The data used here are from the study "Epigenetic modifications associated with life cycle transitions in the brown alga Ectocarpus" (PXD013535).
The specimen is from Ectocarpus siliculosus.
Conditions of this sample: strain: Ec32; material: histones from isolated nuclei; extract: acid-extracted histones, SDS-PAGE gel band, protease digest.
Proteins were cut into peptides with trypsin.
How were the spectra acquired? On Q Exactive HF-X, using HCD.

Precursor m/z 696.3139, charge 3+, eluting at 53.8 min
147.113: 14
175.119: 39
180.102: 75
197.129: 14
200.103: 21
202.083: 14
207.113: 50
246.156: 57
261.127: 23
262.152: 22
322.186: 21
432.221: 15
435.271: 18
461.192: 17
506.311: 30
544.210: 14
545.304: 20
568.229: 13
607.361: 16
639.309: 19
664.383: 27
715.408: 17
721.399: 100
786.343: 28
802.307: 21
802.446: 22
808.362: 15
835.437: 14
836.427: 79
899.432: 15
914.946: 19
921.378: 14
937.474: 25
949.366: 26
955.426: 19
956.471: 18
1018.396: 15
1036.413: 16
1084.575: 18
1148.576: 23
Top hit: SFDGHSGGGFSNTDGGTAIFR (99%)
Mods: none
Calculated monoisotopic mass: 2085.9140 Da
Intensity explained: 49%
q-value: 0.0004
Source protein: Uncharacterized protein (Esi_0466_0010, D7G262)
Position in protein: 208-228
Species: Ectocarpus siliculosus
Residues the ladder does not order: S1-H5, S6-G9
Peak identities: 175.119 is y1 | 322.186 is y2 | 435.271 is y3 | 506.311 is y4 | 607.361 is y5 | 664.383 is y6 | 721.399 is y7 | 836.427 is y8 | 937.474 is y9 | 544.210 is b5 | 802.307 is b9 | 949.366 is b10 | 1036.413 is b11 | 1018.396 is b11-H2O | 207.113 is a2 | 202.083 is int. SN